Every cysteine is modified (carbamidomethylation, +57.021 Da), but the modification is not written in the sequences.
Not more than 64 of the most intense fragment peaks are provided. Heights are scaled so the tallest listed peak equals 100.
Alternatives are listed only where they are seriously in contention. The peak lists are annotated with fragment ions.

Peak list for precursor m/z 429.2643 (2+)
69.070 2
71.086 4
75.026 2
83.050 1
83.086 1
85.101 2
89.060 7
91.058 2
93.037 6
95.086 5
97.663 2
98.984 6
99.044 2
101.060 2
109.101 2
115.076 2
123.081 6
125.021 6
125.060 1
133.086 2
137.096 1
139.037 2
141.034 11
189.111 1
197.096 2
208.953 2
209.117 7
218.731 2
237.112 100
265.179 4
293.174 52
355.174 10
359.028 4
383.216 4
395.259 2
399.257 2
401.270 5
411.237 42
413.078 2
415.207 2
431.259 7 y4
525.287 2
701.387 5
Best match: ALKNLNGK (prob. 60%) / other (prob. 40%)

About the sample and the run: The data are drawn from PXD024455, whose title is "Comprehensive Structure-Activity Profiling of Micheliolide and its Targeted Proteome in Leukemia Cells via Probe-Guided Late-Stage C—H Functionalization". The sample was taken from Homo sapiens. Experimental condition: strain: M9-ENL1; material: cell lysate; extract: neutravidin pull-down with biotinylated micheliolide probe. Digest: trypsin. Note that the data were acquired on Q Exactive Plus with HCD fragmentation.